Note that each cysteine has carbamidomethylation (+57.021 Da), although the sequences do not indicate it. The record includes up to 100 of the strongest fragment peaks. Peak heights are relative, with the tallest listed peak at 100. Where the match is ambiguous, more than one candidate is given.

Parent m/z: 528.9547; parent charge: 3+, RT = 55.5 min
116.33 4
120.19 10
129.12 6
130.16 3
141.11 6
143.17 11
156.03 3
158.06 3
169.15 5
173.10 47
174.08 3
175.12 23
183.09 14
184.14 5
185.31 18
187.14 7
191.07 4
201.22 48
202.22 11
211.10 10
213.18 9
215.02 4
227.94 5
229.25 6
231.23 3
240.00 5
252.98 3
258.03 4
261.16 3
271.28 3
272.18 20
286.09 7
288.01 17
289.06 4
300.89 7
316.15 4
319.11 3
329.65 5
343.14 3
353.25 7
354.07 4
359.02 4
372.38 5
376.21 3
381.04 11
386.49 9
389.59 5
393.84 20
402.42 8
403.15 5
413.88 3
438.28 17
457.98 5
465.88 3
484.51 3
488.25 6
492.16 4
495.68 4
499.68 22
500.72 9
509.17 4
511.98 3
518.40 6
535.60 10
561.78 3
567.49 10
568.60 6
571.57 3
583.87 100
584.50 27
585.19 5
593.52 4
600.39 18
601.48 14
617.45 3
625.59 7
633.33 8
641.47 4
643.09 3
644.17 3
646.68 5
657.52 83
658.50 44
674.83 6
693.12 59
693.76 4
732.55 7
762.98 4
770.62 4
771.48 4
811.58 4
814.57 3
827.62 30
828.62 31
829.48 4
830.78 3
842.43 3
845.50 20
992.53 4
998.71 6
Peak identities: 175.12 is y1 +R, 402.42 is y3 +AR, 600.39 is y5 +VV, 393.84 is y7++ +AD, 499.68 is y9++ +PD, 535.60 is y10++ +A, 583.87 is y11++ +P, 657.52 is y12++ +F, 693.12 is y13++ +A, 201.22 is b2 +SI, 272.18 is b3 +A, 183.09 is b2-H2O, 173.10 is a2, 120.19 is imm(F)
Candidates, best first:
#1 SIAFPAPDADVVARR | 99%
Modifications: none; Chemical formula: C70H113N21O21; Error: +0.2 ppm; Explained intensity: 44%; Bonds covered: 9 of 14; Neutral mass: 1583.842 Da

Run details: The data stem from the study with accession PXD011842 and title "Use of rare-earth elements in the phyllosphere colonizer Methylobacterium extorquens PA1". The sample derives from Methylorubrum extorquens PA1. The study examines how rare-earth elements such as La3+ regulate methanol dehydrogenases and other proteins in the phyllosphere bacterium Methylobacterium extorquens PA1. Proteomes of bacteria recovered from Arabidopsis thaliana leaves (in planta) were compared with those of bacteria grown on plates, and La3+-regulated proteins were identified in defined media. Recorded for this sample: strain: PA1; material: bacterial cells. enzyme=trypsin. The fragmentation method was HCD, and the measurements were made on Orbitrap Fusion. MS2 resolution: low (0.5 m/z tolerance).